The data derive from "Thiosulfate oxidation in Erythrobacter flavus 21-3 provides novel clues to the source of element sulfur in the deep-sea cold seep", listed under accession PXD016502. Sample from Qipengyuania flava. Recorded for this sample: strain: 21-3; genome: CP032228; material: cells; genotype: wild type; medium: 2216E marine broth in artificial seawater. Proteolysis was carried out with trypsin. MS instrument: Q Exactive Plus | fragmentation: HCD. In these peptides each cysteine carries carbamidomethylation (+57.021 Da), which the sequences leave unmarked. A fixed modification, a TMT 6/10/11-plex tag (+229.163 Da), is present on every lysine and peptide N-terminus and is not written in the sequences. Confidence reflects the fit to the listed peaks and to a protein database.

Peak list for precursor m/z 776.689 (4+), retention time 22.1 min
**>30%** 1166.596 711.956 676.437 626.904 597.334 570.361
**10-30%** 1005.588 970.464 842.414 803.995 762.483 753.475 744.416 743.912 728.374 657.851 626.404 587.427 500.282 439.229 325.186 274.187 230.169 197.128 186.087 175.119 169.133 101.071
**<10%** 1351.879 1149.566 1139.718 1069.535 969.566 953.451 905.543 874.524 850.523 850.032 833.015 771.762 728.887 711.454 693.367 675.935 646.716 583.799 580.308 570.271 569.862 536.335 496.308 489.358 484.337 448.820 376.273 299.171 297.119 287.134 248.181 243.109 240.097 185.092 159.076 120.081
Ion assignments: y1 +R at 175.119; y2 +V at 274.187; y4 +PE at 500.282; y5 +P at 597.334; y5²⁺ at 299.171; y6 +M at 728.374; y7 +N at 842.414; y9 +VQ at 1069.535; y10 +P at 1166.596; y10²⁺ at 583.799; b1 +K at 587.427; b4²⁺ +PLV at 448.820; b5²⁺ +A at 484.337; b7 +GD at 1139.718; b7²⁺ at 570.361; b8²⁺ +L at 626.904; b9 +V at 1351.879; b9²⁺ at 676.437; b10²⁺ +A at 711.956; b11²⁺ +T at 762.483; b14²⁺ +TGQ at 905.543; b15²⁺ +Q at 969.566; y5-NH3 at 580.308; y8-NH3 at 953.451; y10-NH3 at 1149.566; b11-H2O²⁺ at 753.475; b12-H2O²⁺ at 803.995; internal TG at 159.076; internal PV-CO at 169.133; internal GQ at 186.087; internal PV at 197.128; internal QN at 243.109; internal TGQ at 287.134; internal QPV at 325.186; internal PVQN at 439.229; internal PVQNM at 570.271; immonium Q at 101.071; cleaved tag at 230.169
Best hit: KPLVAGDLVATTGQQPVQNMPPEVR
Reliability: near certain
PTMs: only the fixed ones
Formula: C131[13C]8H233N35[15N]2O40S
Intensity explained: 79%
Bonds covered: 17 of 24
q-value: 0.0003
Residues whose order the peaks leave open: P2-V4, G6-D7, T12-Q14, V17-Q18, P22-E23